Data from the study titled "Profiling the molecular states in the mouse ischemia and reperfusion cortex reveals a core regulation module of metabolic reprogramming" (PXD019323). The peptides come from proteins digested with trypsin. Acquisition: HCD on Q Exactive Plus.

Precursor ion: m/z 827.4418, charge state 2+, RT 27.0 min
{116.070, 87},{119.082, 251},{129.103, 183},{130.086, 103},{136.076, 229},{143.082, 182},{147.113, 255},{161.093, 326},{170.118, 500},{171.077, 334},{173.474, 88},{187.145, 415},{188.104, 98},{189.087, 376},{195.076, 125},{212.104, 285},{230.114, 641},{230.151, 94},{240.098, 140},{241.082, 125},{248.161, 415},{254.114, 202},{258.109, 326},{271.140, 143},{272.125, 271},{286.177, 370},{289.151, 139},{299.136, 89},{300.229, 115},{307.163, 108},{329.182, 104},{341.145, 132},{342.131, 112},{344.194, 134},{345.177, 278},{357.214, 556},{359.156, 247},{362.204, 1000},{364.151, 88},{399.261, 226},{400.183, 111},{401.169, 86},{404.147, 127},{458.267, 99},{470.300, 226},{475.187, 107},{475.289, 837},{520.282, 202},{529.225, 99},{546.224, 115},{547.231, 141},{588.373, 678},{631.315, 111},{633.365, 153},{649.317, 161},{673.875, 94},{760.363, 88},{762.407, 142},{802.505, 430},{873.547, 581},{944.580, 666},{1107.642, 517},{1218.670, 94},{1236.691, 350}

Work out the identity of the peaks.
147.11 -> y1, 248.16 -> y2, 362.20 -> y3, 475.29 -> y4, 588.37 -> y5, 802.51 -> y6, 873.55 -> y7, 944.58 -> y8, 1107.64 -> y9, 1236.69 -> y10, 189.09 -> b2, 129.10 -> y1-H2O, 130.09 -> y1-NH3, 230.15 -> y2-H2O, 344.19 -> y3-H2O, 345.18 -> y3-NH3, 458.27 -> y4-NH3, 1218.67 -> y10-H2O, 673.88 -> y11-H2O++, 171.08 -> b2-H2O, 272.13 -> b3-H2O, 400.18 -> b4-H2O, 401.17 -> b4-NH3, 529.23 -> b5-H2O, 161.09 -> a2, 143.08 -> int AA, 212.10 -> int TQ-H2O, 230.11 -> int TQ, 240.10 -> int QE-H2O, 258.11 -> int QE, 286.18 -> int AK(hib), 329.18 -> int INT, 341.15 -> int TQE-H2O, 357.21 -> int AAK(hib), 359.16 -> int TQE, 364.15 -> int EYA, 399.26 -> int AK(hib)I, 470.30 -> int AAK(hib)I, 520.28 -> int YAAK(hib), 136.08 -> Y immonium

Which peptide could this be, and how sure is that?
TSTQEYAAK(hib)IINTK (confidence 90%)